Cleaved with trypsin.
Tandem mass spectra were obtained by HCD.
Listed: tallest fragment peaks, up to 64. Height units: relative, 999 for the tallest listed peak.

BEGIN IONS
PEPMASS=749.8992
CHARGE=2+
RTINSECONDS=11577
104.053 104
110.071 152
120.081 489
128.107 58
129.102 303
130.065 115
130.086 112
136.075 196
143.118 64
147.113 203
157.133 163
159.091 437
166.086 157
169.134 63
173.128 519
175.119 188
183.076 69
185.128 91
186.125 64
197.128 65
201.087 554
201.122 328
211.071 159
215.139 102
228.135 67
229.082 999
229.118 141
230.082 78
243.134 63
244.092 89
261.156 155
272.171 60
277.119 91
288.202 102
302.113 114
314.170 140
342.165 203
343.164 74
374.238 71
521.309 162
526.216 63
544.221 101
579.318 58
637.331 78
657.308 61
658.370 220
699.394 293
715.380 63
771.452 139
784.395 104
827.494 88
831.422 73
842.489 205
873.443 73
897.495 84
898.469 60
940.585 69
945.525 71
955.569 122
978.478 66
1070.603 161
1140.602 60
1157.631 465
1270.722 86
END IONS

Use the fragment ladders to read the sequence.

Precursor: m/z 749.8992; charge: 2+; neutral mass: 1497.784 Da.

Here is the y series, read from the C-terminus and starting from water plus a proton (19.018):
y1 147.113: +128.095 = K
y2 261.156: +114.043 = N
y3 374.238: +113.082 = L/I
y4 521.309: +147.071 = F
y5 658.370: +137.061 = H
y6 771.452: +113.082 = L/I
y7 842.489: +71.037 = A
y8 955.569: +113.080 = L/I
y9 1070.603: +115.034 = D
y10 1157.631: +87.028 = S
y11 1270.722: +113.091 = L/I
MH+ - last y ion: 228.07 = tentatively N + N

Stepping through the b ions from the N-terminus, beginning from a proton (1.007):
b2 229.082: +228.075 = a gap (could be M + P, or N + N, in either order)
b3 342.165: +113.083 = L/I
b5 544.221: +202.056 = a gap (could be D + S, in either order)
b6 657.308: +113.087 = L/I
b ion 978.478: +321.170 = an unassigned stretch

Together the steps give (228.075 Da)LSDLALHFLNK, with each open stretch written as its mass. Read L as L or I.

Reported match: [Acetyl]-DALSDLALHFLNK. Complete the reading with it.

The gap of 228.075 is [Acetyl]-DA, calculated 228.075.
Peptide mass: 1497.783 Da (calculated).

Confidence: 99%
What each peak is:
147.113 y1
261.156 y2
374.238 y3
521.309 y4
658.370 y5
771.452 y6
842.489 y7
955.569 y8
1070.603 y9
1157.631 y10
579.318 y10²⁺
1270.722 y11
229.082 b2
342.165 b3
544.221 b5
657.308 b6
978.478 b9
129.102 y1-H2O
130.086 y1-NH3
1140.602 y10-NH3
211.071 b2-H2O
526.216 b5-H2O
201.087 a2
314.170 a3
157.133 AL-CO internal
173.128 LS-CO internal
185.128 AL internal
201.122 LS internal
228.135 LN internal
229.118 DL internal
110.071 immonium H
120.081 immonium F